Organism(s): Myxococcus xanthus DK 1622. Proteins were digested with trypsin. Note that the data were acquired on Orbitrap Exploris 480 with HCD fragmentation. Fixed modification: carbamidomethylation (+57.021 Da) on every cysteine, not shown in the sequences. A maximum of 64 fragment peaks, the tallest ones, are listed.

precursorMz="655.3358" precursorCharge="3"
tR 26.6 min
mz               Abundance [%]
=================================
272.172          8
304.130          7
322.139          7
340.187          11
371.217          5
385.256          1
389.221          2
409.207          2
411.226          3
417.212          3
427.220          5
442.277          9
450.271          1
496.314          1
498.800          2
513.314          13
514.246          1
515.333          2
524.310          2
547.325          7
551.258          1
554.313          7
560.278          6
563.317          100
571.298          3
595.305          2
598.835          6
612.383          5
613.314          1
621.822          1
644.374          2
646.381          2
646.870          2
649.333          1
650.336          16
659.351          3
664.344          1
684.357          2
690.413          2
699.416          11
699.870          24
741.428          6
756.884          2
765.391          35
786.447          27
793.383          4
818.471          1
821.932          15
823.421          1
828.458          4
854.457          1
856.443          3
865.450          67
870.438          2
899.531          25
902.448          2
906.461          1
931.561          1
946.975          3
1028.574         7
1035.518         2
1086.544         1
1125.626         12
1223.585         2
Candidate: AYSLMVGREESPENLLR
Probability correct: 99%
Competing matches: none
Chemical formula: C84H138N24O28S
Theoretical neutral mass: 1962.9833 Da
Cleavages seen: 12 of 16
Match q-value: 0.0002
From protein: Serine/threonine protein kinase (MXAN_1892, Q1DB36)
Protein positions: 200-216
Peak annotations: 304.130 = b3-H2O+; 322.139 = b3+; 371.217 = y6++; 417.212 = b4-H2O+; 515.333 = y4+; 613.314 = y10-NH3++; 621.822 = y10++; 644.374 = y5+; 649.333 = parent-H2O+++; 650.336 = y11++; 699.870 = y12++; 741.428 = y6+; 756.884 = y13-NH3++; 765.391 = y13++; 821.932 = y14++; 828.458 = y7+; 856.443 = y15-H2O++; 865.450 = y15++; 946.975 = y16++; 1086.544 = y9+